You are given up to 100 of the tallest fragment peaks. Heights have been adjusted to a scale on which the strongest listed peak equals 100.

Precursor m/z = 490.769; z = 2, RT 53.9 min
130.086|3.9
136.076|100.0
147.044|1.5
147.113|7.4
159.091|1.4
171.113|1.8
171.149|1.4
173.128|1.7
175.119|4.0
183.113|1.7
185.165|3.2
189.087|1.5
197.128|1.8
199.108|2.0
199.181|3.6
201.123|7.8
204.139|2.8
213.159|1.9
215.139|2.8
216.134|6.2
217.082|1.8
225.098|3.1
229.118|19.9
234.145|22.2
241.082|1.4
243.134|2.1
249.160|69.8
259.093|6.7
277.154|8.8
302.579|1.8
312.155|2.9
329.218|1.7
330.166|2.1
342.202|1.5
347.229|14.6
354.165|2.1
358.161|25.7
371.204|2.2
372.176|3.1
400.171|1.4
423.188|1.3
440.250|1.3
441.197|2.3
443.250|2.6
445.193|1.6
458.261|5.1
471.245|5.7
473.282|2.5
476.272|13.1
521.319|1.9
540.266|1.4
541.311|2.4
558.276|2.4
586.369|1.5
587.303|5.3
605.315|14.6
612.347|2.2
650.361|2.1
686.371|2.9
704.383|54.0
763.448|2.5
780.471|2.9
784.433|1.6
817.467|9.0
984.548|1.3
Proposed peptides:
- YIVEELSK, probability 0.99
Modified residues: none
Explained intensity: 87%
Cleavages seen: 7 of 7
Measured neutral mass: 979.523 Da
Order taken from the database: none
Peak identities: y1+ at 147.113 | y2+ at 234.145 | y3+ at 347.229 | y4+ at 476.272 | y5+ at 605.315 | y6+ at 704.383 | y7+ at 817.467 | b2+ at 277.154 | y1-NH3+ at 130.086 | y2-H2O+ at 216.134 | y3-H2O+ at 329.218 | y4-H2O+ at 458.261 | y5-H2O+ at 587.303 | y6-H2O+ at 686.371 | a2+ at 249.160 | int LS-CO at 173.128 | int LS-H2O at 183.113 | int IV-CO at 185.165 | int LS at 201.123 | int IV at 213.159 | int EL-CO at 215.139 | int VE at 229.118 | int EE-H2O at 241.082 | int EL at 243.134 | int EE at 259.093 | int ELS-H2O at 312.155 | int ELS at 330.166 | int IVE at 342.202 | int EEL-H2O at 354.165 | int VEE at 358.161 | int EEL at 372.176 | int IVEE at 471.245 | imm. Y at 136.076

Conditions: Derived from Cajanus cajan. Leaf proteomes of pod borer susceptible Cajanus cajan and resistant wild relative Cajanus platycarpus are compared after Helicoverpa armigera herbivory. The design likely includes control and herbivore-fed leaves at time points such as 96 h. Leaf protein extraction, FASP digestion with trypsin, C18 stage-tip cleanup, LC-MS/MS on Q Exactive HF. Conditions of this sample: material: leaf. Digest: trypsin. Which instrument? Q Exactive HF.